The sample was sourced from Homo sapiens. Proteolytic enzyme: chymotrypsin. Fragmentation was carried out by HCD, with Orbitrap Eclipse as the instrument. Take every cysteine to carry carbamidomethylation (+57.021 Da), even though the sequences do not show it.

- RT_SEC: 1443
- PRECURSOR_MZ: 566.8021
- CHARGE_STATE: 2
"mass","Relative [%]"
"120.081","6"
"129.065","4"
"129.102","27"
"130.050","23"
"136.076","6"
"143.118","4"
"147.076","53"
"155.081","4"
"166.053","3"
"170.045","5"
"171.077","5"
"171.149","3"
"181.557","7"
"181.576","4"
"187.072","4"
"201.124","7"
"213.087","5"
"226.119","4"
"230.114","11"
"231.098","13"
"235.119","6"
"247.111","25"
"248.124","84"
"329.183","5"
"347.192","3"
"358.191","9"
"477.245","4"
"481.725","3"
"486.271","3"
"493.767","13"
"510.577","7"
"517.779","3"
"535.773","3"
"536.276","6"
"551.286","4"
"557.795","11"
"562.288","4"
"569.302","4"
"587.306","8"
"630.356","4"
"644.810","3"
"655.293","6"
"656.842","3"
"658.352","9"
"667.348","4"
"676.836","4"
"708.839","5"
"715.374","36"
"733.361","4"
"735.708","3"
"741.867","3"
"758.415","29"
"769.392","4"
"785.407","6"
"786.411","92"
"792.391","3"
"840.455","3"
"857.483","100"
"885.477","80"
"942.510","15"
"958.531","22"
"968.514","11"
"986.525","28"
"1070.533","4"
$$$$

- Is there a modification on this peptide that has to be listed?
  No, none to report.

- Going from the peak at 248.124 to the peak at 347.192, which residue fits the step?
  The difference is 99.068, which corresponds to valine (V), residue mass 99.068.

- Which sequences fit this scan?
  RDLTTAGAVTQ (0.99)

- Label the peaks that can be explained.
  129.07 -> y1-H2O; 130.05 -> y1-NH3; 147.08 -> y1; 201.12 -> VT internal; 230.11 -> y2-H2O; 231.10 -> y2-NH3; 248.12 -> y2; 329.18 -> y3-H2O; 347.19 -> y3; 358.19 -> b7^2; 486.27 -> b4; 493.77 -> b10^2; 557.80 -> p-H2O^2; 569.30 -> b5-H2O; 630.36 -> a6; 658.35 -> b6; 715.37 -> b7; 758.42 -> a8; 786.41 -> b8; 857.48 -> a9; 885.48 -> b9; 958.53 -> a10; 968.51 -> b10-H2O; 986.53 -> b10

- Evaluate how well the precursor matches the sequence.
  Error +1.1 ppm vs. calculated m/z 566.8015.